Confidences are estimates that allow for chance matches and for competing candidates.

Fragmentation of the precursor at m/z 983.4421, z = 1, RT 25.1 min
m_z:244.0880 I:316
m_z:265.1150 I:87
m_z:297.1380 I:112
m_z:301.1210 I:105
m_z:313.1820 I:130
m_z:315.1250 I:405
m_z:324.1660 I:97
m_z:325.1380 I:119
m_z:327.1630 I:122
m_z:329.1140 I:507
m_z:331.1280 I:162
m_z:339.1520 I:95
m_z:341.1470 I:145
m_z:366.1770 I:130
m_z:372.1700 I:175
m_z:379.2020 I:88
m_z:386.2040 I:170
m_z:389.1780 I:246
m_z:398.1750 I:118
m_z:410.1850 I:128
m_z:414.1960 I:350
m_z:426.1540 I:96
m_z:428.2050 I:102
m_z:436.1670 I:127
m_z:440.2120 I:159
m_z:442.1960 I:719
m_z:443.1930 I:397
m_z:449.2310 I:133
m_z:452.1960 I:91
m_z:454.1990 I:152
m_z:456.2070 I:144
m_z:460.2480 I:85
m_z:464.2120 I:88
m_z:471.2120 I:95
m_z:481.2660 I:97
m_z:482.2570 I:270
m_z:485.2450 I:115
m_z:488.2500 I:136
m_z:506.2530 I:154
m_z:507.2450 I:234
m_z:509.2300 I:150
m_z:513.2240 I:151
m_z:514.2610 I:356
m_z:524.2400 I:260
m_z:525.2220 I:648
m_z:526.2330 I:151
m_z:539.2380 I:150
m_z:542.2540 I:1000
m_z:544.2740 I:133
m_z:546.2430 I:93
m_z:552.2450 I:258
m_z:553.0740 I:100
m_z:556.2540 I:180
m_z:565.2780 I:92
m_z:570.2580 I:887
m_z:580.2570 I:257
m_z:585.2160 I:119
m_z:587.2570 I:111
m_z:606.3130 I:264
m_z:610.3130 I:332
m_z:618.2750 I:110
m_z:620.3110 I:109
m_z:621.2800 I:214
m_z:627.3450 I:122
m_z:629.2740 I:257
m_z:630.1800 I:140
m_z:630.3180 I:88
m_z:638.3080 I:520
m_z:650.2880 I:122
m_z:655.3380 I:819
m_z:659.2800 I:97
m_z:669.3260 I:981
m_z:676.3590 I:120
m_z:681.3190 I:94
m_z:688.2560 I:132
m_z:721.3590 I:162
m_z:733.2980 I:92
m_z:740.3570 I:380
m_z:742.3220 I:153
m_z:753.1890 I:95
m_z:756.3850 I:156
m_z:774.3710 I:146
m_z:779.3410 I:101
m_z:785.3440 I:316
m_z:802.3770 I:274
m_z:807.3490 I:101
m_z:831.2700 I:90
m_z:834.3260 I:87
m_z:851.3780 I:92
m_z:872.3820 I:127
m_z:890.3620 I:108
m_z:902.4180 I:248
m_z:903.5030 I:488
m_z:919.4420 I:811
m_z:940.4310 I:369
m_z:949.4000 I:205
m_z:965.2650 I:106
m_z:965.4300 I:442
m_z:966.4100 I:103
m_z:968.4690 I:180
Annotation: y2 +M(+15.99)Y 329.1140; y3 +L 442.1960; y4 +A 513.2240; y5 +G 570.2580; y6 +V 669.3260; y7 +A 740.3570; b2 +NE 244.0880; b3 +A 315.1250; b4 +V 414.1960; b5 +G 471.2120; b6 +A 542.2540; b7 +L 655.3380; b8 +M(+15.99) 802.3770; y2-CH4SO 265.1150; y4-CH4SO 449.2310; y5-CH4SO 506.2530; y7-CH4SO 676.3590; y8-H2O 851.3780; b5-NH3 454.1990; b6-H2O 524.2400; b6-NH3 525.2220; b7-NH3 638.3080; b8-NH3 785.3440; a4 386.2040; a6 514.2610; a7 627.3450; a8 774.3710; p-CH4SO 919.4420; p-H2O 965.4300; p-NH3 966.4100; internal GALM(+15.99) 389.1780; y3 M+1 443.1930; b6-NH3 M+1 526.2330
What it could be:
- NEAVGALM(+15.99)Y, probability 0.99
Modified residues: oxidation on M8 | Elemental formula: C42H66N10O15S | Theoretical neutral mass: 982.4430 Da | Error: -8.3 ppm | Backbone bonds with an ion: 7 of 8 | Order not fixed by the main ion series: N1-E2

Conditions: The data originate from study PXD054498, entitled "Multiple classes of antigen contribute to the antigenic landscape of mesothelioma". The sample was sourced from Homo sapiens. The study maps the HLA class I immunopeptidome of mesothelioma to find candidate vaccine antigens such as cancer-testis antigens, endogenous retrovirus peptides and modified peptides. This deposit holds four pleural effusion cell samples, one per patient with epithelioid mesothelioma, each analysed once; there is no control group. Pleural effusion cells lysed; HLA class I complexes immunoprecipitated with W6/32 on Protein A resin, eluted with 10% acetic acid, filtered through a 5 kDa cutoff; Evosep One Whisper 20 SPD, timsTOF Pro 2 DDA with iRT peptides. Conditions of this sample: material: pleural effusion cells; clinical group: epithelioid malignant pleural mesothelioma; extract: HLA class I peptides (W6/32 immunoprecipitation). No protease step here; the peptides were measured undigested. MS/MS acquired on Bruker Daltonics timsTOF series.